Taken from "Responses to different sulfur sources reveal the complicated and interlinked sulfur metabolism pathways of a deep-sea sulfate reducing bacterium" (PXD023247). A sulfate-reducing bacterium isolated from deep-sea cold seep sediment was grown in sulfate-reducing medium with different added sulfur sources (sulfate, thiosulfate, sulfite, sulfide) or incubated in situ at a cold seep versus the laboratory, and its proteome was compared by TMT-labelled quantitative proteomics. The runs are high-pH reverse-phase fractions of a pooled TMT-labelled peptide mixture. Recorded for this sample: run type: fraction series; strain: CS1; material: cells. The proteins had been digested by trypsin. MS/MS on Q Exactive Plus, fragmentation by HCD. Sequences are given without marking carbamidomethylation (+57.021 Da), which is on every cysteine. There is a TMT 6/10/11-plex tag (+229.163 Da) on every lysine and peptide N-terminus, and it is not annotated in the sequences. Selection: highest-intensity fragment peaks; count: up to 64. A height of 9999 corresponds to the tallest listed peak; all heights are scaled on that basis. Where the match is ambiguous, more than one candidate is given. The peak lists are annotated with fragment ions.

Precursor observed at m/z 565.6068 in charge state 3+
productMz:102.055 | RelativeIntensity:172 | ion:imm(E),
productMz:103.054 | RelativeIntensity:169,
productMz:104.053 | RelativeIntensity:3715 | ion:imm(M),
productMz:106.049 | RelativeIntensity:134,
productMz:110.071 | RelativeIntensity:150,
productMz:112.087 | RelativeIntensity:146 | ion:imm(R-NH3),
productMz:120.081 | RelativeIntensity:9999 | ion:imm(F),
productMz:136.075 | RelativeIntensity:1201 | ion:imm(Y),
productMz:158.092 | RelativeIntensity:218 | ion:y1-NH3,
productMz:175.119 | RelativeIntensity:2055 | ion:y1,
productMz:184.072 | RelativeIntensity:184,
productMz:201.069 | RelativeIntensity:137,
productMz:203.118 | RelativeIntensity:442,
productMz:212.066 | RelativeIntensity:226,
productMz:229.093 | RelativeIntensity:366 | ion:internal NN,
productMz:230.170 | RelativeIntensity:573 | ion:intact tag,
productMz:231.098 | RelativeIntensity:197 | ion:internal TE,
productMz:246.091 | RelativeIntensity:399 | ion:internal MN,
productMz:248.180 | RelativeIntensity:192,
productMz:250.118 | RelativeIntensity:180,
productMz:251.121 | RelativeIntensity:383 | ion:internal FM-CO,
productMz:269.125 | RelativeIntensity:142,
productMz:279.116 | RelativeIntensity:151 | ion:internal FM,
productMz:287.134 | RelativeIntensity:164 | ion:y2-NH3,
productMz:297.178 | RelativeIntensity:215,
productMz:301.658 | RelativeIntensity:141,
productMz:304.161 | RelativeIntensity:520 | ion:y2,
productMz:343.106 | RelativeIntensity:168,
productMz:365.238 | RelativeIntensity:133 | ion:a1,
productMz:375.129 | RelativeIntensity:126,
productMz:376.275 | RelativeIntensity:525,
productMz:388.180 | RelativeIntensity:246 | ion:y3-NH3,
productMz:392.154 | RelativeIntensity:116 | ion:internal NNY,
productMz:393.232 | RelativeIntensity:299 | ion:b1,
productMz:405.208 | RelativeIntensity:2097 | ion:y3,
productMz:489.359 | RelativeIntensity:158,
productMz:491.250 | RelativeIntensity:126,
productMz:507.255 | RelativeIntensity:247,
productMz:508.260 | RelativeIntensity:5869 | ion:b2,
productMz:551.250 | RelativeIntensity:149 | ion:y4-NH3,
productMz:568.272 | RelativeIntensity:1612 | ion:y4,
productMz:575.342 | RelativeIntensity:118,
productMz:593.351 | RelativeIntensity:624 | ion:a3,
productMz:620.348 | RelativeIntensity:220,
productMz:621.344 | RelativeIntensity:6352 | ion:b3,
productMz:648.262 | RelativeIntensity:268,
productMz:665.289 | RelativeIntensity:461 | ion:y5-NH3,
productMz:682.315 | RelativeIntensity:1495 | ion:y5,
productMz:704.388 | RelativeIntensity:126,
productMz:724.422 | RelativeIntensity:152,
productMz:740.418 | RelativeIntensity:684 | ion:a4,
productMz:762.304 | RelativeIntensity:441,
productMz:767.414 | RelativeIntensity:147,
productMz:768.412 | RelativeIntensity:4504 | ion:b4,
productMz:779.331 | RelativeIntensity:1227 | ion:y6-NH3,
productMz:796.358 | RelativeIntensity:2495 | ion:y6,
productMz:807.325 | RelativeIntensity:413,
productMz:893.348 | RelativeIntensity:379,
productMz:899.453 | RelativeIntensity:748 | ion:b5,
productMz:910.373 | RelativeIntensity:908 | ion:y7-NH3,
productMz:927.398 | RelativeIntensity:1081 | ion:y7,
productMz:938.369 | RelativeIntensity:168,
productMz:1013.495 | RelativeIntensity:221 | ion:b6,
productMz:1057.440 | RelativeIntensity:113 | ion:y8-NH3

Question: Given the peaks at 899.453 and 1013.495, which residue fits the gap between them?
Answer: Here the gap is 114.042, a match for asparagine (N) with its residue mass of 114.043.

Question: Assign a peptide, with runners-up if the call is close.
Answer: YDIFMNNYTER
Reliability: high

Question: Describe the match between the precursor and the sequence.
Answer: Error +0.8 ppm vs. calculated m/z 565.6064.

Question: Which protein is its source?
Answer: Arylsulfatase (E8L03_07205, A0ABX6NNJ0), residues 471 to 481; it is shared, with other genes numbering 1.

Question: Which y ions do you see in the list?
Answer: y1, y2, y3, y4, y5, y6 and y7.